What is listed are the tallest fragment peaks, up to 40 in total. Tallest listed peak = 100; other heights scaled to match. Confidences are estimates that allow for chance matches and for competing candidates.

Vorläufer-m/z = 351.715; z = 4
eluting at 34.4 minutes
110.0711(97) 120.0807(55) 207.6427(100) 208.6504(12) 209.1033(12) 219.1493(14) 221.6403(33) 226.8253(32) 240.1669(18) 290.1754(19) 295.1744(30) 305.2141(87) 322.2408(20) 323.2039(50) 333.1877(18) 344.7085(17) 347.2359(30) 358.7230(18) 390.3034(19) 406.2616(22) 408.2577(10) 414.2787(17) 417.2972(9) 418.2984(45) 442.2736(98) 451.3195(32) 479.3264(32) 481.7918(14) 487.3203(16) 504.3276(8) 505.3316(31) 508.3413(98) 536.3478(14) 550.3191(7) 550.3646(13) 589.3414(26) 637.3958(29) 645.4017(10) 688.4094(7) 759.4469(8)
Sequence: (+304.21)-HFVAHGK(+304.21) [99%]
Explained intensity: 59% | Backbone bonds with an ion: 6 of 6 | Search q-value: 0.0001 | Species: Bdellovibrio bacteriovorus | Order taken from the database: none
Fragment ions: 110.0711 -> H immonium; 120.0807 -> F immonium; 209.1033 -> int AH; 221.6403 -> b1++; 295.1744 -> b2++; 305.2141 -> intact tag; 323.2039 -> y3++; 344.7085 -> b3++; 358.7230 -> y4++; 408.2577 -> y5++; 414.2787 -> a1; 442.2736 -> b1; 451.3195 -> y1; 481.7918 -> y6++; 508.3413 -> y2; 589.3414 -> b2; 645.4017 -> y3; 688.4094 -> b3; 759.4469 -> b4

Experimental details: Organism: Bdellovibrio bacteriovorus HD100. Experimental condition: strain: HD100 and K-12 MG1655; material: cell pellet; genotype: wild type; medium: Ca/HEPES buffer. Proteolytic enzyme: trypsin. Recorded on Orbitrap Fusion Lumos.